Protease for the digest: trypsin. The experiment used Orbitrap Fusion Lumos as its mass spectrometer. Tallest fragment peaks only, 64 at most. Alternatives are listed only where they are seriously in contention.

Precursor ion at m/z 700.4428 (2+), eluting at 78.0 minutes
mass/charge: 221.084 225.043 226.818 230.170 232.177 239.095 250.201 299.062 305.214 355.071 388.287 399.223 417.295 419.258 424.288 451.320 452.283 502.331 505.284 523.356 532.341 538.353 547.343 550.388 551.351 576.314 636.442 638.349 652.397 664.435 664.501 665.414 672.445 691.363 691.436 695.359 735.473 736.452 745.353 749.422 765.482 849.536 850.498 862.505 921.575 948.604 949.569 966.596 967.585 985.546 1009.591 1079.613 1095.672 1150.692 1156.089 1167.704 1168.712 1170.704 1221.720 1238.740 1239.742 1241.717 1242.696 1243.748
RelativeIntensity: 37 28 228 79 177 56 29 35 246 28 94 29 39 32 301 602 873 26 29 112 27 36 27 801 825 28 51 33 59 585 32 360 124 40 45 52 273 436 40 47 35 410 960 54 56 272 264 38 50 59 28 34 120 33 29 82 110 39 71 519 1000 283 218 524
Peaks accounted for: y1 at 451.320, y2 at 550.388, y3 at 665.414, y4 at 736.452, y5 at 849.536, y6 at 948.604, b1 at 452.283, b2 at 551.351, b3 at 664.435, b4 at 735.473, b5 at 850.498, b6 at 949.569, a1 at 424.288, a2 at 523.356, a3 at 636.442, a6 at 921.575, precursor-H2O++ at 691.436, internal-VLAD at 399.223, whole tag at 305.214
First choice: [TMTpro]-FVLADVK[TMTpro]
Confidence: near certain
Calculated mass: 1398.8732 Da; Backbone bonds with an ion: 6 of 6; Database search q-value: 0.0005; Order not shown by the fragments: none